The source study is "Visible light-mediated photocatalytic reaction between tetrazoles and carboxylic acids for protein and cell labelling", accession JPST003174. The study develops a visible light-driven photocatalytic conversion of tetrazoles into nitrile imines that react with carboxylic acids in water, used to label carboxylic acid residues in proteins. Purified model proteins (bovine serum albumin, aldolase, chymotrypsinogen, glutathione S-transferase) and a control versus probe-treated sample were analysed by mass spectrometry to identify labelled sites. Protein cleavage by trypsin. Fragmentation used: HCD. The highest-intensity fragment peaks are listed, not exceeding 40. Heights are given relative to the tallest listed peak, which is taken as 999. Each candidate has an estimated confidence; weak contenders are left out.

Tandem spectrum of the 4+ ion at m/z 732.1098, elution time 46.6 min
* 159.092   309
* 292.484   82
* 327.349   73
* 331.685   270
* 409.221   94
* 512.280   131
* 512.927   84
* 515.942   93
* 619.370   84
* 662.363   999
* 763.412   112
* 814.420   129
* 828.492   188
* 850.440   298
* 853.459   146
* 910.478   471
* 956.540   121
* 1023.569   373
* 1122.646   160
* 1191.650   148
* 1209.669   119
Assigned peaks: y3+ = 409.22, y6+ = 662.36, y6++ = 331.69, y7+ = 763.41, y8+ = 850.44, b8+ = 853.46, b9+ = 910.48, b10+ = 1023.57, b10++ = 512.28, b11+ = 1122.65, b12+ = 1209.67, b12-H2O+ = 1191.65, Imm-W = 159.09
Candidate: KN[Ammonia-loss]GAWTLVGIVSWGSSTC[Carbamidomethyl]STSTPGVYAR
Conf.: 35%
Other contenders: n/a
Observed mass: 2924.410 Da